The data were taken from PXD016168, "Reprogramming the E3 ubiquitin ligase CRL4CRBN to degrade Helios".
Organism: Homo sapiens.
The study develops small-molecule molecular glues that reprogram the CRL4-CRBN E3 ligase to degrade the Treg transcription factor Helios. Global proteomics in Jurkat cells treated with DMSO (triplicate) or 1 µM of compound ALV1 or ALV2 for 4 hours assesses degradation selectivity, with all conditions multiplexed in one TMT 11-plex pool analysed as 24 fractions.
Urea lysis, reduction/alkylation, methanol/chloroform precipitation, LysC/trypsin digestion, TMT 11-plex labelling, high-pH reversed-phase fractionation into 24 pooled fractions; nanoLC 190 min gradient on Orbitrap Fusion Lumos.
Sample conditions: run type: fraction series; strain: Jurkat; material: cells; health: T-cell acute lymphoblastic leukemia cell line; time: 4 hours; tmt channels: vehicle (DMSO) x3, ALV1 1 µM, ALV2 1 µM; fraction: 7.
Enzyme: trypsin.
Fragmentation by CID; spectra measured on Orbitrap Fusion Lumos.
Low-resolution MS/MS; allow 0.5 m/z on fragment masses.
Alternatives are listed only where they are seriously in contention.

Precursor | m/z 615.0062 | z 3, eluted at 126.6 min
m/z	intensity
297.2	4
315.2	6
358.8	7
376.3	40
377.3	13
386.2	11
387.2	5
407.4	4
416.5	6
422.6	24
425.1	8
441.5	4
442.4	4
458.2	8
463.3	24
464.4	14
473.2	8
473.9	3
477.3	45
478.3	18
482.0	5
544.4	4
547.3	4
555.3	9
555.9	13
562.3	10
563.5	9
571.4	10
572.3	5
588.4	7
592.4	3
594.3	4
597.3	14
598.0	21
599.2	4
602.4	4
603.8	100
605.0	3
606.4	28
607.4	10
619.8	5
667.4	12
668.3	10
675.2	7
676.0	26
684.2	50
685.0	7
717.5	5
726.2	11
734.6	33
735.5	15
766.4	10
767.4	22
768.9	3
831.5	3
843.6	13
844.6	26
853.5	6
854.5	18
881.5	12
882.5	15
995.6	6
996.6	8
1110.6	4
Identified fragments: 376.3 (y1 +K[+229.1629]) | 477.3 (y2 +T) | 606.4 (y3 +E) | 482.0 (y6++ +NNQ) | 442.4 (b2 +[+229.1629]-VL) | 571.4 (b3 +E) | 881.5 (b5 +YF) | 441.5 (b5++) | 995.6 (b6 +N) | 684.2 (b9++ +NQE) | 588.4 (y3-H2O) | 555.3 (y7++ or b7++) | 734.6 (b10++ or y4) | 377.3 (y1 isotope) | 478.3 (y2 isotope) | 572.3 (b3 isotope) | 607.4 (y3 isotope)
Rank 1: [+229.1629]-VLEYFNNQETK[+229.1629]
Probability correct: 0.99
Theoretical neutral mass: 1841.9929 Da
Precursor error: +2.1 ppm
Cleavages seen: 7 of 10
Protein: Protein FAM161A (FAM161A, Q3B820)
Position in protein: 595-605
Residues whose order the peaks leave open: V1-L2, Y4-F5, N7-Q8